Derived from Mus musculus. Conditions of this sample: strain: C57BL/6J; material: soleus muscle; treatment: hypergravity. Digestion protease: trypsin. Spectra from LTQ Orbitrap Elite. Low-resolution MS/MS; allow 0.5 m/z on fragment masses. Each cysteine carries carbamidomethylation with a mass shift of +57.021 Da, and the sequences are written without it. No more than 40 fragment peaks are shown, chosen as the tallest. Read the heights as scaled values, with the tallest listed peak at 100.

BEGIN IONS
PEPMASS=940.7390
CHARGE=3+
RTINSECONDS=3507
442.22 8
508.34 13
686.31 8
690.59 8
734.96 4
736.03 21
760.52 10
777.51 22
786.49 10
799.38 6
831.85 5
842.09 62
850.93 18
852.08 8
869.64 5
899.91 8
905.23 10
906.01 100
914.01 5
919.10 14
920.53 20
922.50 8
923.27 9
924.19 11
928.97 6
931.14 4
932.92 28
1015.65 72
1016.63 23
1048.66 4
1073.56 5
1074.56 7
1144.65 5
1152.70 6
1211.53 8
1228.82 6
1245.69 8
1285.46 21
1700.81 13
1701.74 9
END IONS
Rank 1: unassigned
Neutral mass: 2819.195 Da